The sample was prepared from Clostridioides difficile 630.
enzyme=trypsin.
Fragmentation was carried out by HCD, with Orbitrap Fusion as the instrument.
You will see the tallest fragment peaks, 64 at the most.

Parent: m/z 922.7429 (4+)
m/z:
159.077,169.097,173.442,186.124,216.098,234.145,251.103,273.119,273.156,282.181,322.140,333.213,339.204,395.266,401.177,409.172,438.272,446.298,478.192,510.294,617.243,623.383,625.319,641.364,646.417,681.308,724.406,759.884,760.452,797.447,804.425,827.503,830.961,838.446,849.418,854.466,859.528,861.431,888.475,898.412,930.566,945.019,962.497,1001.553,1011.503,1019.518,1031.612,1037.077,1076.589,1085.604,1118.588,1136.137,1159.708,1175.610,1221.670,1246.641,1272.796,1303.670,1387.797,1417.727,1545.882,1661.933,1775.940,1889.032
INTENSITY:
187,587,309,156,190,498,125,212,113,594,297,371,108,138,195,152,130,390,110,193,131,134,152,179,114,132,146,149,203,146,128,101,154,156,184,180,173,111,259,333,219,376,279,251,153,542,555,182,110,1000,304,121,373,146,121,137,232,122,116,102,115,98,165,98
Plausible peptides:
1. SAYSSGKPAIGVGAGNTPAIIDDSADIKTAVNSILVSK (0.99)
Elemental formula: C160H267N43O56; Monoisotopic mass: 3686.9367 Da; Share of listed intensity explained: 82%; Backbone bonds with an ion: 28 of 37; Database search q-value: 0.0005; Source protein: Aldehyde-alcohol dehydrogenase (adhE1, Q184F6); Observed mass: 3686.942 Da; Stretches of unproven order: S1-A2, S5-A9, S24-D26, S33-I34, S37-K38
Assignments:
ion	m/z
b2	159.077
internal PA	169.097
internal GK	186.124
internal NT	216.098
y2	234.145
internal YS	251.103
internal GNT	273.119
internal SGK	273.156
internal PAI	282.181
b3	322.140
y3	333.213
internal PAIG	339.204
internal PAII	395.266
b4	409.172
internal PAIGV	438.272
y4	446.298
b5-H2O	478.192
internal PAIID	510.294
internal PAIIDD	625.319
y6	646.417
b17 2+	759.884
y7	760.452
y16 2+	830.961
y25 3+	838.446
b9	849.418
y8	859.528
y17 2+	888.475
y9	930.566
y18 2+	945.019
b10	962.497
y19 2+	1001.553
b11	1019.518
y10	1031.612
y20 2+	1037.077
y21-H2O 2+	1076.589
y21 2+	1085.604
b12	1118.588
y22 2+	1136.137
y11	1159.708
b13	1175.610
y24 2+	1221.670
b14	1246.641
y12	1272.796
b15	1303.670
b16	1417.727
y15	1545.882
y17	1775.940
y18	1889.032